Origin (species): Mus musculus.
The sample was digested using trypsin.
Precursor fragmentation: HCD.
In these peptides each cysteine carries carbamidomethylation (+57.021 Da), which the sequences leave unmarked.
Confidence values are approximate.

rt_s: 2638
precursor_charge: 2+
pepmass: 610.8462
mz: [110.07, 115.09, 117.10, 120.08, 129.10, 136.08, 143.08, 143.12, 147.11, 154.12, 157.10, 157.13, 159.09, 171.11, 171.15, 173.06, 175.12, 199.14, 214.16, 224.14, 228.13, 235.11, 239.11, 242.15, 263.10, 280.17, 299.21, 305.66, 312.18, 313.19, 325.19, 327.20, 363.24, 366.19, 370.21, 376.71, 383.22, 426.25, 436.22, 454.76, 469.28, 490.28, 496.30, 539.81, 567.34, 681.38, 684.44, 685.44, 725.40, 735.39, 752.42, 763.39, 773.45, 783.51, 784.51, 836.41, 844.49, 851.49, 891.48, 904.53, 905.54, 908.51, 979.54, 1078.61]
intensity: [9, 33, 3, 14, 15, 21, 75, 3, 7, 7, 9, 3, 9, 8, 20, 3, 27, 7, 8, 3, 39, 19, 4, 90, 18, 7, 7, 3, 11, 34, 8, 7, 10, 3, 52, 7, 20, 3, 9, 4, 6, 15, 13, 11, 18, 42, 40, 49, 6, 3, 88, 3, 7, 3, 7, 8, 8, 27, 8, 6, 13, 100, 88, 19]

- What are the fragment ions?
  * 175.12 = y1
* 312.18 = y2
* 383.22 = y3
* 496.30 = y4
* 567.34 = y5
* 681.38 = y6
* 752.42 = y7
* 376.71 = y7^2+
* 851.49 = y8
* 426.25 = y8^2+
* 908.51 = y9
* 454.76 = y9^2+
* 979.54 = y10
* 490.28 = y10^2+
* 1078.61 = y11
* 539.81 = y11^2+
* 143.08 = b1
* 242.15 = b2
* 313.19 = b3
* 370.21 = b4
* 469.28 = b5
* 725.40 = b8
* 366.19 = y3-17
* 735.39 = y7-17
* 891.48 = y9-17
* 224.14 = b2-18
* 115.09 = a1
* 214.16 = a2
* 129.10 = GV-28 internal
* 143.12 = VA-28 internal
* 157.10 = GV internal
* 171.11 = VA internal
* 228.13 = VAG internal
* 327.20 = VAGV internal
* 110.07 = imm(H)

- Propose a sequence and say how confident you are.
  [Carbamyl]-VVAGVANALAHR
Estimated probability: 90%
Alternatives: none found

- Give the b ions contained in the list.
  b1, b2, b3, b4, b5 and b8.